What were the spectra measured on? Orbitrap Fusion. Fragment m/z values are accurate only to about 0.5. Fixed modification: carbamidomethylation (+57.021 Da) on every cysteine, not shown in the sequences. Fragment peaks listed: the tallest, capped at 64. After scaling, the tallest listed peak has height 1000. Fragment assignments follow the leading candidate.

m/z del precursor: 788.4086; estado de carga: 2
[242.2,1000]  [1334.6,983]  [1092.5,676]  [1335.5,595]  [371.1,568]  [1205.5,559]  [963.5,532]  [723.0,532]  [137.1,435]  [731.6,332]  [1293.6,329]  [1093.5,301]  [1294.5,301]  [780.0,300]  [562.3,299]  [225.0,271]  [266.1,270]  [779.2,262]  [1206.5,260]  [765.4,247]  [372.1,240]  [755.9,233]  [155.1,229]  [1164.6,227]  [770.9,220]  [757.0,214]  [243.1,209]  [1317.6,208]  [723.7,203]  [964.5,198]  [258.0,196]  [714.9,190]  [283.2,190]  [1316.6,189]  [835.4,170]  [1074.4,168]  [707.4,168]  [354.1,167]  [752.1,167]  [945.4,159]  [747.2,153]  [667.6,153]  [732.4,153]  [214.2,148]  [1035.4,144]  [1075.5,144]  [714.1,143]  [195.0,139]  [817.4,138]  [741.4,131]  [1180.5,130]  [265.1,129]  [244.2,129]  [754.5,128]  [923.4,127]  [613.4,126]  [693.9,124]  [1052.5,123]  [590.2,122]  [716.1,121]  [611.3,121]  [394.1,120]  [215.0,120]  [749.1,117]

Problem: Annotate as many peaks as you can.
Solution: 155.1 (y1), 283.2 (y2), 707.4 (y5), 835.4 (y6), 963.5 (y7), 1092.5 (y8), 1205.5 (y9), 1334.6 (y10), 731.6 (y11^2), 242.2 (b2), 371.1 (b3), 741.4 (b6), 1035.4 (b8), 1164.6 (b9), 1293.6 (b10), 137.1 (y1-18), 265.1 (y2-18), 266.1 (y2-17), 394.1 (y3-18), 817.4 (y6-18), 1074.4 (y8-18), 1316.6 (y10-18), 1317.6 (y10-17), 225.0 (b2-17), 354.1 (b3-17), 214.2 (a2), 964.5 (y7 iso1), 1093.5 (y8 iso1), 1206.5 (y9 iso1), 1294.5 (b10 iso1), 1335.5 (y10 iso1)

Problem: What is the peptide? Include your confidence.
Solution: LQELEQQR[Label:13C(6)15N(4)]EEQK[Label:13C(6)15N(2)] (0.99)